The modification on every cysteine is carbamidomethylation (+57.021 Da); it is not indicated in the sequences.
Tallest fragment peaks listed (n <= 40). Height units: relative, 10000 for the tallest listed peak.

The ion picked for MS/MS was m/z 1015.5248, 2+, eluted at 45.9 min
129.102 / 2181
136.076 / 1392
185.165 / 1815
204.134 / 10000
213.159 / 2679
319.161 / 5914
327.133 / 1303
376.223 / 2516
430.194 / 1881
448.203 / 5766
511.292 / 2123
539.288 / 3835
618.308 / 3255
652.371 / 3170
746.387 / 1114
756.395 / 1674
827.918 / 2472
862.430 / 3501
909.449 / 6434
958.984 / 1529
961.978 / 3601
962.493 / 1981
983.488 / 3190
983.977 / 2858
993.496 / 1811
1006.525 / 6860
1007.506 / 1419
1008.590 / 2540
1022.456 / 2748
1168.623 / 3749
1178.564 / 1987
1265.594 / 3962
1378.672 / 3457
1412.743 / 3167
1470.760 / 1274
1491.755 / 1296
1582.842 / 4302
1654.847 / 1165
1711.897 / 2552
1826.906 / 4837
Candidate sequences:
* IVYYILSRCPFGIEDGK - 0.99
Formula: C94H144N22O26S; Theoretical neutral mass: 2029.0343 Da; Error: +0.4 ppm; Intensity explained: 85%; Precursor neutral mass: 2029.035 Da; Order not shown by the fragments: P10-F11, G12-I13, G16-K17
Assigned peaks:
204.13: y2
319.16: y3
448.20: y4
618.31: y6
862.43: y8
1022.46: y9
1178.56: y10
1265.59: y11
1378.67: y12
1491.76: y13
746.39: y13^2
827.92: y14^2
909.45: y15^2
958.98: y16^2
213.16: b2
376.22: b3
539.29: b4
652.37: b5
1008.59: b8
1168.62: b9
1412.74: b11
1582.84: b13
1711.90: b14
1826.91: b15
129.10: y1-H2O
430.19: y4-H2O
185.17: a2
511.29: a4
1006.53: precursor-H2O^2
327.13: int(YY)
136.08: imm(Y)

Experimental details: The fragments were produced by HCD. Origin: chemical peptide synthesis.